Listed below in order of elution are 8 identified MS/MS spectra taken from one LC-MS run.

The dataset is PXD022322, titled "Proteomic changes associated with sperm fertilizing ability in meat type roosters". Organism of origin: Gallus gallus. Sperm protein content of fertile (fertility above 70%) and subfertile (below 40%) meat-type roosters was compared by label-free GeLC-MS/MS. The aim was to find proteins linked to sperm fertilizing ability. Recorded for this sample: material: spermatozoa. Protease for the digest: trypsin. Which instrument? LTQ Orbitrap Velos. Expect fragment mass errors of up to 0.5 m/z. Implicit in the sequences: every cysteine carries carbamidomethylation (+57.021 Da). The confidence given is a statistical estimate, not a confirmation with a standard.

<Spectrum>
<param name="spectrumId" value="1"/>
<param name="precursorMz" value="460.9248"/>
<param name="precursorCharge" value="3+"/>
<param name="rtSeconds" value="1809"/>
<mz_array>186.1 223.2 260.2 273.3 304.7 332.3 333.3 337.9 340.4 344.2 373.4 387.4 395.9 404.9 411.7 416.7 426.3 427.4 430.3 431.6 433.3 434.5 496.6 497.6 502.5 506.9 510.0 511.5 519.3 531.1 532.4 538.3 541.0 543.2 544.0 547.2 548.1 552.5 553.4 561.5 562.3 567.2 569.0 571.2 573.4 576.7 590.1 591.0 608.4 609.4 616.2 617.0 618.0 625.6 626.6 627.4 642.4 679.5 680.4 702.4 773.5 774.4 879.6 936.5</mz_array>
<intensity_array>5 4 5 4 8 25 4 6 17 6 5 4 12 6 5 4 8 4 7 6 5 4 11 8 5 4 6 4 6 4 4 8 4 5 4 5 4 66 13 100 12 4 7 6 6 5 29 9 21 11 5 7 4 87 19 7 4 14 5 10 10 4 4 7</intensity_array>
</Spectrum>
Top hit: MKEIAEAYLGKK
Confidence: 0.99
Mods: none | Molecular formula: C62H105N15O18S
Fragment assignments:
mz,ion
332.3,y3 +GKK
608.4,y5 +YL
679.5,y6 +A
340.4,y6^2
404.9,y7^2 +E
879.6,y8 +A
496.6,y9^2 +I
561.5,y10^2 +E
625.6,y11^2 +K
260.2,b2 +MK
573.4,b5 +EIA
702.4,b6 +E
773.5,b7 +A
936.5,b8 +Y
395.9,y7-H2O^2
552.5,y10-H2O^2
609.4,y5 iso1
680.4,y6 iso1
774.4,b7 iso1

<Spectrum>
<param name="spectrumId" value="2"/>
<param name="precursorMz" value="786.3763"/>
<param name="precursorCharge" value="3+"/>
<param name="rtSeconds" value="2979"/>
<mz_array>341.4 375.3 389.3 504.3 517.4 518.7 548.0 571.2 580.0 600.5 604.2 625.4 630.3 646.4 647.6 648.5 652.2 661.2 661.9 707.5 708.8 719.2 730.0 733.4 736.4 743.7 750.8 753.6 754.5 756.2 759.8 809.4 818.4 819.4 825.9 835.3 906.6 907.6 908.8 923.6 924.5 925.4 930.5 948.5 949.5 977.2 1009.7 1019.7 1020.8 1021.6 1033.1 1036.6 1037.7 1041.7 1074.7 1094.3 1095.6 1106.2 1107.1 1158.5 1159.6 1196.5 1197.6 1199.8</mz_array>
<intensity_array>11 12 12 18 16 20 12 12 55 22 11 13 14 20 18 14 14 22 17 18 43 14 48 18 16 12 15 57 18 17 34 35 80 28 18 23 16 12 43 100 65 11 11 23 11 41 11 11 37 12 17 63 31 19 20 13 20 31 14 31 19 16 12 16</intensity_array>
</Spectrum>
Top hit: VAM[Oxidation]SHFEPNEYINYEKLEK
Confidence: 0.99
Mods: oxidation on M3 | Molecular formula: C106H157N25O34S | Taxon: Gallus gallus
Fragment assignments:
mz,ion
389.3,y3 +LEK
517.4,y4 +K
646.4,y5 +E
809.4,y6 +Y
923.6,y7 +N
1036.6,y8 +I
1199.8,y9 +Y
600.5,y9^2
835.3,y13^2
908.8,y14^2 +F
977.2,y15^2 +H
1020.8,y16^2 +S
1094.3,y17^2 +M[Oxidation]
730.0,y17^3
753.6,y18^3 +A
818.4,b7
1158.5,b10 +PNE
580.0,b10^2
661.2,b11^2 +Y
1041.7,b17^2
1106.2,b18^2 +E
819.4,b7 iso1
924.5,y7 iso1
1037.7,y8 iso1
1159.6,b10 iso1

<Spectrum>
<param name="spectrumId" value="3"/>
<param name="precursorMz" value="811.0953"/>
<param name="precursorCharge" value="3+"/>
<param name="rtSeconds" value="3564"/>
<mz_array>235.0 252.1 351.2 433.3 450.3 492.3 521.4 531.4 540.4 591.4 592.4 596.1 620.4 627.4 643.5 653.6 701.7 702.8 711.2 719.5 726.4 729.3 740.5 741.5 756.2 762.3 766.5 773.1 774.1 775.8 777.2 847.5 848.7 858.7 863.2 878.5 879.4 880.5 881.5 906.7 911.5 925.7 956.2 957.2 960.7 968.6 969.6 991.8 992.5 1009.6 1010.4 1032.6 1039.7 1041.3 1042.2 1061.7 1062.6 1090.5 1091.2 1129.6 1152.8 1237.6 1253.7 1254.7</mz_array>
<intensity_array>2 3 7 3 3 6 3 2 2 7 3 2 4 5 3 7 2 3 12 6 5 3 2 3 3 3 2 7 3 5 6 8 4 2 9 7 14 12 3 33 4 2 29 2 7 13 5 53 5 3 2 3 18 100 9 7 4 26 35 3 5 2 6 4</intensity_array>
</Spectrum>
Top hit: NHVVAVSDSGLVTIAGGKWTTYR
Confidence: 0.99
Mods: none | Molecular formula: C108H171N31O33 | Taxon: Gallus gallus
Fragment assignments:
mz,ion
726.4,y5
911.5,y7 +GK
968.6,y8 +G
1039.7,y9 +A
1152.8,y10 +I
1253.7,y11 +T
627.4,y11^2
863.2,y16^2
906.7,y17^2 +S
956.2,y18^2 +V
991.8,y19^2 +A
1041.3,y20^2 +V
1090.5,y21^2 +V
252.1,b2 +NH
351.2,b3 +V
450.3,b4 +V
521.4,b5 +A
620.4,b6 +V
433.3,b4-NH3
969.6,y8 iso1
1254.7,y11 iso1

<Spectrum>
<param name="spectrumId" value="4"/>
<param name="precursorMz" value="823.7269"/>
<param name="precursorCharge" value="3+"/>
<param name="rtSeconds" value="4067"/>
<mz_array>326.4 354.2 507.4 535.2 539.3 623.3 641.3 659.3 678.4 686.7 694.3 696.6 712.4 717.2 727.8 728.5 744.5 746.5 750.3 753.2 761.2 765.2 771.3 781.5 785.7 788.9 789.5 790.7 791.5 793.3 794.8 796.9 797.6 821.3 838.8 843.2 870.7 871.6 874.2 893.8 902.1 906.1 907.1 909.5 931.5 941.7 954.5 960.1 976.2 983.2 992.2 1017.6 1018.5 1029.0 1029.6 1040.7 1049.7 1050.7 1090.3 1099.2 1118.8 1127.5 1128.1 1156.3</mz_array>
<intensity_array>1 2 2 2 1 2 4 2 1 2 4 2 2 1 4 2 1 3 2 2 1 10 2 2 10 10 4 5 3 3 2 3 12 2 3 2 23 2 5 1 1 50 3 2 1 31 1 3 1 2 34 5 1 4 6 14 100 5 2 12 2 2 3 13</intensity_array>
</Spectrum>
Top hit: GTGGVDTAAVADVYDISNLDRM[Oxidation]GR
Confidence: 0.99
Mods: oxidation on M22 | Molecular formula: C101H165N31O39S | Taxon: Gallus gallus
Fragment assignments:
mz,ion
727.8,y12^2
785.7,y13^2 +D
870.7,y15^2 +VA
906.1,y16^2 +A
941.7,y17^2 +A
992.2,y18^2 +T
1049.7,y19^2 +D
1099.2,y20^2 +V
1127.5,y21^2 +G
1156.3,y22^2 +G
796.9,b17^2
1040.7,y19-H2O^2
765.2,y22-H2O^3
354.2,b5-H2O
641.3,b8-H2O

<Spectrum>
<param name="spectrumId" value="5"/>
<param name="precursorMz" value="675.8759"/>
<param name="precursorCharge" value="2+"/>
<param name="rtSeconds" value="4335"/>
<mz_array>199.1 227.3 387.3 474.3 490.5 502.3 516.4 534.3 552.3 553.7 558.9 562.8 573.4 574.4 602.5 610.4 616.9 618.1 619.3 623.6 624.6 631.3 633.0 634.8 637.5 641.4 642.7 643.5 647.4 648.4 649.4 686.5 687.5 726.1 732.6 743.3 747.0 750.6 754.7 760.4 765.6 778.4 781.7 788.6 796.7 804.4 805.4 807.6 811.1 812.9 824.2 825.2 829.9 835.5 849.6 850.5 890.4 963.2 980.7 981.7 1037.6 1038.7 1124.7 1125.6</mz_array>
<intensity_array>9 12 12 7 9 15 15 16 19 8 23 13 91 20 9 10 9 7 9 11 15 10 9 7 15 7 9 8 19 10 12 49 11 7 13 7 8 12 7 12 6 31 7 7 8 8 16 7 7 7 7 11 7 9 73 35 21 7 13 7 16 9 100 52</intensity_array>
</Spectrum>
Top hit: LISGMYLGEIVR
Confidence: 0.99
Mods: none | Molecular formula: C61H103N15O17S | Taxon: Gallus gallus
Fragment assignments:
mz,ion
387.3,y3 +IVR
516.4,y4 +E
573.4,y5 +G
686.5,y6 +L
849.6,y7 +Y
980.7,y8 +M
1037.6,y9 +G
1124.7,y10 +S
562.8,y10^2
227.3,b2 +LI
502.3,b5 +SGM
778.4,b7 +YL
835.5,b8 +G
647.4,b6-H2O
760.4,b7-H2O
474.3,a5
574.4,y5 iso1
648.4,b6-H2O iso1
687.5,y6 iso1
850.5,y7 iso1
981.7,y8 iso1
1038.7,y9 iso1
1125.6,y10 iso1

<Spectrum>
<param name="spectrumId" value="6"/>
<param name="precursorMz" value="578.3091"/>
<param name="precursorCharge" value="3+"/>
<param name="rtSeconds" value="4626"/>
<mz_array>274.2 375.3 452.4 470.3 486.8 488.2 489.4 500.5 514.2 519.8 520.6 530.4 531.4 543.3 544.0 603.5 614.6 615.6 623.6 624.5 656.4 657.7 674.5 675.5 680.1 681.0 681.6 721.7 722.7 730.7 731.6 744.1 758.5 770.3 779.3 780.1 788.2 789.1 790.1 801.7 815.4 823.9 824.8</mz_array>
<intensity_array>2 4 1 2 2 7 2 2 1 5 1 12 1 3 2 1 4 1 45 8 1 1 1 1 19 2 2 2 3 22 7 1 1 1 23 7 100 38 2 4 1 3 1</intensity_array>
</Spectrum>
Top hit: SADTLWSIQKDLKDL
Confidence: 0.99
Mods: none | Molecular formula: C77H125N19O26 | Taxon: Gallus gallus
Fragment assignments:
mz,ion
530.4,y9^2
730.7,y12^2 +TLW
788.2,y13^2 +D
801.7,b14^2
721.7,y12-H2O^2
779.3,y13-H2O^2
623.6,y10^2 or b11^2
680.1,y11^2 or b12^2

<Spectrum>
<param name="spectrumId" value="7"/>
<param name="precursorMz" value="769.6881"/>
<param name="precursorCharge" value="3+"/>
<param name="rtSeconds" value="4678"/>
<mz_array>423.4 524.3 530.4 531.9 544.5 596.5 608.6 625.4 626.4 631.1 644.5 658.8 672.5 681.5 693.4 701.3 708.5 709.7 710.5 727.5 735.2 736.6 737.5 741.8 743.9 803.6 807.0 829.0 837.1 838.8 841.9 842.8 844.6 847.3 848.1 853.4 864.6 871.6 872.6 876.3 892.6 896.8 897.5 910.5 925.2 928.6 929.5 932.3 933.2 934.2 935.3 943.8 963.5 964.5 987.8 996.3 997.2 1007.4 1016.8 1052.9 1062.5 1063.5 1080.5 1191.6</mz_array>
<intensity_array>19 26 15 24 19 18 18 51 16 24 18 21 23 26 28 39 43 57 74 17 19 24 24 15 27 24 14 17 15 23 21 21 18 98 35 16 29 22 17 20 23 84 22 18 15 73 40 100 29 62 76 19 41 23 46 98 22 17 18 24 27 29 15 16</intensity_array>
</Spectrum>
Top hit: WADAGAEYVVESTGVFTTM[Oxidation]EK
Confidence: 0.99
Mods: oxidation on M19 | Molecular formula: C102H151N23O36S | Taxon: Gallus gallus
Fragment assignments:
mz,ion
423.4,y3 +M[Oxidation]EK
524.3,y4 +T
625.4,y5 +T
871.6,y7 +VF
928.6,y8 +G
932.3,y17^2
701.3,b7
963.5,b9 +YV
1062.5,b10 +V
531.9,b10^2
1191.6,b11 +E
596.5,b11^2
841.9,b16^2
892.6,b17^2 +T
853.4,y7-H2O
910.5,y8-H2O
934.2,b18-H2O^2
1016.8,b19^2 or y19-H2O^2
626.4,y5 iso1
929.5,y8 iso1
964.5,b9 iso1

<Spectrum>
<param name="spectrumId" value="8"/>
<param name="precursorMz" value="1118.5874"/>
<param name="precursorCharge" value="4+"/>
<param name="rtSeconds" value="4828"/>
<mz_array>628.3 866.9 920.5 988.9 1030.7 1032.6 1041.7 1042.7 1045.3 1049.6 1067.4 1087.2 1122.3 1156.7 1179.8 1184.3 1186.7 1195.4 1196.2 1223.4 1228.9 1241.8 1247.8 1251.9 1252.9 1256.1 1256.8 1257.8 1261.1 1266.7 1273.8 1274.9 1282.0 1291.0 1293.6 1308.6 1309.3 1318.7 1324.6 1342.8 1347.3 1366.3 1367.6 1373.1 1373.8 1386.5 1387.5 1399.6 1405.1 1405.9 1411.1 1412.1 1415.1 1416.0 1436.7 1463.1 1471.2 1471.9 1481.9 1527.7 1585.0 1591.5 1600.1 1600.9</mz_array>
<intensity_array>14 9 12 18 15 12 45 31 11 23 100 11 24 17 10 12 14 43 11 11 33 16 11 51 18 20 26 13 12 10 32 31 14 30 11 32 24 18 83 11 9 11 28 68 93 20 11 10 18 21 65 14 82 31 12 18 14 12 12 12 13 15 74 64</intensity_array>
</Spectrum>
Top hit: QLLFTADNRVDPCIGGVILFHETLYQKADDGRPFPQVIK
Confidence: 0.99
Mods: only the fixed ones | Molecular formula: C203H316N54O58S | Taxon: Gallus gallus
Fragment assignments:
mz,ion
1041.7,y9
1156.7,y10 +D
1342.8,y12 +AD
1195.4,y20^2
1251.9,y21^2 +L
1308.6,y22^2 +I
1386.5,y24^2 +GV
1415.1,y25^2 +G
1600.1,y28^2 +PCI
1373.1,y36^3
1411.1,y37^3 +L
1273.8,b11
1184.3,b21^2
1600.9,b28^2
1042.7,y9 iso1
1274.9,b11 iso1